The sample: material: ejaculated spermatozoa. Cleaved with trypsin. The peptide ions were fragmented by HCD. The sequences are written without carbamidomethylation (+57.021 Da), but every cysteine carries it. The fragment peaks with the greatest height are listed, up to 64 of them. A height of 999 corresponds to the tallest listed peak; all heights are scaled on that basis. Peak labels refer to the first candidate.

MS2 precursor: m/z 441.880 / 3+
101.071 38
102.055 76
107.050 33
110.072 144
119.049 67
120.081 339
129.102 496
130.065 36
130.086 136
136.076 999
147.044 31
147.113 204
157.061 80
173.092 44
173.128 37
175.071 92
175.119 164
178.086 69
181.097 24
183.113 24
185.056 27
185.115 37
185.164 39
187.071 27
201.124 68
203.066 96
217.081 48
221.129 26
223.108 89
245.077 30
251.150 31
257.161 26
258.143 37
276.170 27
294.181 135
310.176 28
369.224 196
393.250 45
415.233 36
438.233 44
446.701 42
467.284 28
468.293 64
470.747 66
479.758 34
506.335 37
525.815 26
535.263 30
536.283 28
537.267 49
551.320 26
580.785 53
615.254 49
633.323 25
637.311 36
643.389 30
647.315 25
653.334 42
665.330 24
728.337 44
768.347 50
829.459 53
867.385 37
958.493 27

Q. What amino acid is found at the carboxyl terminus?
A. K, lysine.

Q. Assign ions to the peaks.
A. 147.113: y1, 294.181: y2, 393.250: y3, 506.335: y4, 643.389: y5, 829.459: y7, 415.233: y7^2, 958.493: y8, 479.758: y8^2, 537.267: y9^2, 580.785: y10^2, 129.102: y1-18, 130.086: y1-17, 276.170: y2-18, 470.747: y8-18^2, 223.108: a2, 175.071: internal SD-28, 185.056: internal SD-18, 187.071: internal EG, 203.066: internal SD, 217.081: internal DE-28, 245.077: internal DE, 251.150: internal HL, 102.055: Imm-E, 110.072: Imm-H, 120.081: Imm-F, 136.076: Imm-Y

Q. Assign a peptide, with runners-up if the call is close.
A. YSDEGEHLVFK
Estimated probability: 99%
Next best: none found

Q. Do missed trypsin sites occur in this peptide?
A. No site was missed.

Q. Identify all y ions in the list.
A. y1, y2, y3, y4, y5, y7, y8, y9 and y10.

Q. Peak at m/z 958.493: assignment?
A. That's y8 at m/z 958.493, in other words the last 8 residues (EGEHLVFK), charge 1+.